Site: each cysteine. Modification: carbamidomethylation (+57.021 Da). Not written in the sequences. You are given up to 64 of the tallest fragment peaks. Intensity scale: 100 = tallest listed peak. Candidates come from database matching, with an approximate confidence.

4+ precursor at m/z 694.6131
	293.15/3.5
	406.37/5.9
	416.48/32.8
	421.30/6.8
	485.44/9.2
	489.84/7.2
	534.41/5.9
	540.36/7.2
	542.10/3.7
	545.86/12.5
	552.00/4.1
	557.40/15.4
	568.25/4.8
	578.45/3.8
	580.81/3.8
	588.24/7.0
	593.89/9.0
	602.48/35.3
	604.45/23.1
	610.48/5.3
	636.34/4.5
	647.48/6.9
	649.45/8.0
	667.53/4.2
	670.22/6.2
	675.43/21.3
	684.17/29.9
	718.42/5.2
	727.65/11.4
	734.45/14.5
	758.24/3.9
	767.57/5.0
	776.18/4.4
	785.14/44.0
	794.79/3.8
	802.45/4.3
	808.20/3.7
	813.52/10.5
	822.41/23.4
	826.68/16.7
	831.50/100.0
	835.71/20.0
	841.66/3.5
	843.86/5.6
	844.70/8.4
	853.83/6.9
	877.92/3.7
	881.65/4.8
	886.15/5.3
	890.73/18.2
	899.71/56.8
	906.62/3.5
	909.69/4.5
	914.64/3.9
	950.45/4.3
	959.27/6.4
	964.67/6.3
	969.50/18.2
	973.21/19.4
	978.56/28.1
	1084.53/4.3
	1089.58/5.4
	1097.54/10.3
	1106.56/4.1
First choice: TRKVPQGPPEIYSDTQFPSLQSTAK
Match probability: 99%
Modified residues: none | Formula: C123H195N33O40 | Monoisotopic mass: 2774.4239 Da | Precursor mass error: -0.2 ppm | Cleavages seen: 15 of 24 | Protein: Protein CDV3 homolog isoform X1 (CDV3, A0A6J0UI03) | Residues: 173-197 | Species: Pogona vitticeps | Observed mass: 2774.423 Da
Interpreted peaks: y(4)+ 406.37, y(5)+ 534.41, y(6)+ 647.48, y(7)+ 734.45, y(8)+ 831.50, y(8)++ 416.48, y(9)+ 978.56, y(10)+ 1106.56, y(11)++ 604.45, y(20)++ 1097.54, b(4)+ 485.44, b(7)+ 767.57, b(10)++ 545.86, b(11)++ 602.48, b(12)++ 684.17, b(13)++ 727.65, b(14)++ 785.14, b(15)++ 835.71, b(15)+++ 557.40, b(16)++ 899.71, b(17)++ 973.21, y(8)-H2O+ 813.52, b(15)-H2O++ 826.68, b(16)-H2O++ 890.73

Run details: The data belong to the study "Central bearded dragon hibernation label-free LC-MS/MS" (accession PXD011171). The sample originates from Pogona vitticeps. Digestion enzyme: trypsin. Recorded on Orbitrap Fusion Lumos. MS2 resolution: low (0.5 m/z tolerance).